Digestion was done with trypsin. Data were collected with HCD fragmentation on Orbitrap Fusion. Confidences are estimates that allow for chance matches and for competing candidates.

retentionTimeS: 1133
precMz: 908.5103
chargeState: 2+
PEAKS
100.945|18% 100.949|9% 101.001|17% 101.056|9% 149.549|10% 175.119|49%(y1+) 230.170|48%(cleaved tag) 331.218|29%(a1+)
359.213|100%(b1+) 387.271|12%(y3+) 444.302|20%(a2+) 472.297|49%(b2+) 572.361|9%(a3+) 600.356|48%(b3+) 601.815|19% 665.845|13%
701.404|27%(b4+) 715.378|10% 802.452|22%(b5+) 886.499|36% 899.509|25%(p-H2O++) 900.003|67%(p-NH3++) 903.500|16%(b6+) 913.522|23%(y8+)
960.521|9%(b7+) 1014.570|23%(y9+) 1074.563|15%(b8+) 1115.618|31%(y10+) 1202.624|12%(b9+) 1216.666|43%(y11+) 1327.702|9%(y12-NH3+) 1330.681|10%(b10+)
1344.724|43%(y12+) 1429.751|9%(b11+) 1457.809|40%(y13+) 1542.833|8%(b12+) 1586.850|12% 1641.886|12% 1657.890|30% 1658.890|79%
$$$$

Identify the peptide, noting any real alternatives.
* (+229.16)-EIQTTTGNQQVLVR	very high

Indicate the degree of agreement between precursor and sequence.
Expected m/z 908.5099; deviation +0.4 ppm.

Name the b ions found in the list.
b1, b2, b3, b4, b5, b6, b7, b8, b9, b10, b11 and b12.

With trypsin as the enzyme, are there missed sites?
None were missed.